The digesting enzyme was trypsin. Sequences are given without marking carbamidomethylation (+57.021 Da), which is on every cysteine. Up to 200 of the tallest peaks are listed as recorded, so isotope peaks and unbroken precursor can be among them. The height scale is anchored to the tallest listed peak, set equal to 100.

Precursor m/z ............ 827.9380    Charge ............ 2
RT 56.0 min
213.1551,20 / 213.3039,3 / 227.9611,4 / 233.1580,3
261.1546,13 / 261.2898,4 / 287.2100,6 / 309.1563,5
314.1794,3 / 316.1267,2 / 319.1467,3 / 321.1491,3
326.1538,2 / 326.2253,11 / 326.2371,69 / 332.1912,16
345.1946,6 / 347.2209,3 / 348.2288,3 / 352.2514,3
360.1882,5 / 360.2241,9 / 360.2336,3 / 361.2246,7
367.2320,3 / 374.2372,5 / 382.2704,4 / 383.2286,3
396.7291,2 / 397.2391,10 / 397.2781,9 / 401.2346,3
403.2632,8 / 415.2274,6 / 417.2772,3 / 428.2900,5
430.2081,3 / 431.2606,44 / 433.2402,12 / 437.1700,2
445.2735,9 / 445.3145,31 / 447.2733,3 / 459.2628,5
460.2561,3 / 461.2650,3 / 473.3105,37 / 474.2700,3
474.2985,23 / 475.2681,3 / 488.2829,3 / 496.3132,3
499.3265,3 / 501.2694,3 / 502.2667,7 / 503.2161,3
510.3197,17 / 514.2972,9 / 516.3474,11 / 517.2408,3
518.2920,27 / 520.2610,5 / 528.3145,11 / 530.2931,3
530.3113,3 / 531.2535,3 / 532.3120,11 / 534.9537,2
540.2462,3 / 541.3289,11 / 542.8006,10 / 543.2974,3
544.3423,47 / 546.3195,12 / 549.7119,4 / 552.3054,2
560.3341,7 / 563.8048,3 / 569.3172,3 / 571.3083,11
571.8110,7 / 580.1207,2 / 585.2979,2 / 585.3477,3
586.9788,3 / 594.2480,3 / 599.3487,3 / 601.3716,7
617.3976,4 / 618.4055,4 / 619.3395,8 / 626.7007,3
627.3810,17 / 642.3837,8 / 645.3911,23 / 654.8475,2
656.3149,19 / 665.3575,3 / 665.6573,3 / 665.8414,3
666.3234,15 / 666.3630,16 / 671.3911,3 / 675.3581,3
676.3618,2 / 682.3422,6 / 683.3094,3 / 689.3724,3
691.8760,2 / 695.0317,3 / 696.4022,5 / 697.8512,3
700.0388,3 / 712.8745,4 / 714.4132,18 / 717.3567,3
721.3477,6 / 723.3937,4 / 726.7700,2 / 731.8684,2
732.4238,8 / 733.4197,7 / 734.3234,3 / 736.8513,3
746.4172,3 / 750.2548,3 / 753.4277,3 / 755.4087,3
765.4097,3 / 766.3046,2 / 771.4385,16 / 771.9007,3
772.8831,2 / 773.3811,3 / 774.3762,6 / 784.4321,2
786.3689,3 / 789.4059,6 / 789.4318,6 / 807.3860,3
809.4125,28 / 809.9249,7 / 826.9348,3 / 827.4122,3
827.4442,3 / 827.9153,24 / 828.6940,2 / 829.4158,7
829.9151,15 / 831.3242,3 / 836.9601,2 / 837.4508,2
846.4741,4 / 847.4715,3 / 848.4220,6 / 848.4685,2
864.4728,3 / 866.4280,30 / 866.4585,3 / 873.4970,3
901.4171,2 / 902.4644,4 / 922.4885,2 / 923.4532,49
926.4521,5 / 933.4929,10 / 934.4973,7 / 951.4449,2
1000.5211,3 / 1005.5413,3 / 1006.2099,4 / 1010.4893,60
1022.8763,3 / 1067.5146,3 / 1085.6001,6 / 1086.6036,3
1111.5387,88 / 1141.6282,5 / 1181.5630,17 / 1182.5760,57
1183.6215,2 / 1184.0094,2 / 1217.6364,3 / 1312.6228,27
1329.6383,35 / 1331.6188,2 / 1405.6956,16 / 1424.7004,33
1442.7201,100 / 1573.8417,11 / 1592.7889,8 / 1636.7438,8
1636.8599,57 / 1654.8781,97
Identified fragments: y3 at 347.22 | y5 at 518.29 | y6 at 665.36 | y8 at 809.41 | y9 at 866.43 | y10 at 923.45 | y11 at 1010.49 | y12 at 1111.54 | y13 at 1182.58 | y14 at 1329.64 | y15 at 1442.72 | b2 at 213.16 | b3 at 326.24 | b4 at 473.31 | b5 at 544.34 | b6 at 645.39 | b7 at 732.42 | b8 at 789.43 | b9 at 846.47 | b10 at 933.49 | y5-NH3 at 501.27 | y9-H2O at 848.42 | y14-NH3 at 1312.62 | y14-H2O^2 at 656.31 | y15-H2O at 1424.70 | y15-H2O^2 at 712.87 | b6-H2O at 627.38 | b7-H2O at 714.41 | b8-H2O at 771.44 | a4 at 445.31 | a6 at 617.40 | prec at 1654.88 | internal VLF at 360.22 | internal VLFA at 431.26 | internal LFAT at 433.24 | b9 isotope at 847.47 | b9 2nd isotope at 848.47 | b10 isotope at 934.50
Possible sequences:
1. IVLFATSGGSGFGNTVK (firm, 99%)
Chemical formula: C75H119N19O23
Calculated monoisotopic mass: 1653.8726 Da
Intensity explained: 56%
Backbone bonds with an ion: 12 of 16
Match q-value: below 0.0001
Precursor neutral mass: 1653.861 Da
Order not shown by the fragments: I1-V2, G13-N14, T15-K17